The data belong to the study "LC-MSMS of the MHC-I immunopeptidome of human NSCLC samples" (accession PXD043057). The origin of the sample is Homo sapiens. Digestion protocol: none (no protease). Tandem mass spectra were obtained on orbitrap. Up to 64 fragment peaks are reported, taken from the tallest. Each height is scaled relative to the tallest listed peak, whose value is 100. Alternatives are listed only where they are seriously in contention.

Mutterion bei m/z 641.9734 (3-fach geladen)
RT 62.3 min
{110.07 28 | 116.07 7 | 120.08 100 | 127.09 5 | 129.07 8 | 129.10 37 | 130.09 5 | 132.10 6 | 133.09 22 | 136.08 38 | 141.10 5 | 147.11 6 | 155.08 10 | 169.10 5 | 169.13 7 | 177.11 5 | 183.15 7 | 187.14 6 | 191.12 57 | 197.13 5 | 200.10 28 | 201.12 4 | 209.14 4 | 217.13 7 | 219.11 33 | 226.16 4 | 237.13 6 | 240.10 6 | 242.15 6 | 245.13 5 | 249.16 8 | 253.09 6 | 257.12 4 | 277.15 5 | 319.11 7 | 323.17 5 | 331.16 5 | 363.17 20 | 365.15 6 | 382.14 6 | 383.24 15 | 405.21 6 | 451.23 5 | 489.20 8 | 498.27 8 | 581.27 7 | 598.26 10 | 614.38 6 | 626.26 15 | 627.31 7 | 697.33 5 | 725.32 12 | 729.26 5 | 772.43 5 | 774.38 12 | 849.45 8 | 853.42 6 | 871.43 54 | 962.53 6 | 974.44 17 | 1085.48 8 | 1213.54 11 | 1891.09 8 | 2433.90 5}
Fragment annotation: 110.07 = imm. H | 120.08 = imm. F | 129.10 = y1-H2O | 130.09 = y1-NH3 | 136.08 = imm. Y | 147.11 = y1 | 191.12 = a2 | 200.10 = internal-AQ | 209.14 = internal-HV-CO | 217.13 = internal-PF-CO | 219.11 = b2 | 237.13 = internal-HV | 242.15 = internal-LQ | 245.13 = internal-PF | 249.16 = internal-YL-CO | 253.09 = internal-DH | 257.12 = internal-QQ | 277.15 = internal-YL | 363.17 = internal-AQY | 382.14 = internal-EDH | 383.24 = y3 | 405.21 = internal-QYL | 489.20 = internal-PFED | 498.27 = y4 | 581.27 = b5 | 626.26 = internal-PFEDH | 627.31 = y5 | 725.32 = internal-PFEDHV | 774.38 = y6 | 853.42 = y7-H2O | 871.43 = y7 | 974.44 = y8 | 1085.48 = y9-NH3 | 1213.54 = y10-NH3
Rank 1: AFAQYLQQCPFEDHVK (almost certain, 99%)
Calculated mass: 1922.8985 Da
Precursor error: -0.1 ppm
Matched intensity: 75%
Bond coverage: 9 of 15
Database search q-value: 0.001
Organism: Homo sapiens
Residues the ladder does not order: A1-F2, A3-Y5, L6-Q8, H14-V15